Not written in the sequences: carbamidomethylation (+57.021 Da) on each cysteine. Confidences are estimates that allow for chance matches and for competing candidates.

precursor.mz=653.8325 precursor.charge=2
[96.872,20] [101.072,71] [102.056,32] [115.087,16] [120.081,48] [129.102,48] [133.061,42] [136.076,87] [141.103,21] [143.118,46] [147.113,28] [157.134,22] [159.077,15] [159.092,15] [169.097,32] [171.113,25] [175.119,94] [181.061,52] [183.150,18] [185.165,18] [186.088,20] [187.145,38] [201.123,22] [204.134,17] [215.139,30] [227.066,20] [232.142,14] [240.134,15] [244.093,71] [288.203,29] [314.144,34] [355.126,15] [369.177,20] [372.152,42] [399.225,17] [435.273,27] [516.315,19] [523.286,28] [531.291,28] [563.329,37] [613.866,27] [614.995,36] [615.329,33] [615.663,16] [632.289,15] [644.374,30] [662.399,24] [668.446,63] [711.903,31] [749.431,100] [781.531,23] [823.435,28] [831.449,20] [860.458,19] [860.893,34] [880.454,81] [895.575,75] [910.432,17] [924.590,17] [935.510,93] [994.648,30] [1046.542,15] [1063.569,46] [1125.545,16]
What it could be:
  DQQWSVQFLR (prob. 0.99)
Modified residues: none | Monoisotopic mass: 1305.6466 Da | Precursor error: +3.0 ppm | Intensity explained: 36% | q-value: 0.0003 | Neutral mass: 1305.650 Da
Fragment ions:
- y1, 175.119
- y2, 288.203
- y3, 435.273
- y4, 563.329
- y5, 662.399
- y6, 749.431
- y7, 935.510
- y8, 1063.569
- b2, 244.093
- b3, 372.152
- y8-NH3, 1046.542
- y8-H2O^2+, 523.286
- b2-NH3, 227.066
- b3-NH3, 355.126
- immonium Q, 101.072
- immonium F, 120.081
- immonium W, 159.092

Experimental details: Conditions of this sample: organism: Synechococcus; treatment: cyanophage infection. For digestion, trypsin was used. Fragmentation was carried out by HCD, with Q Exactive as the instrument.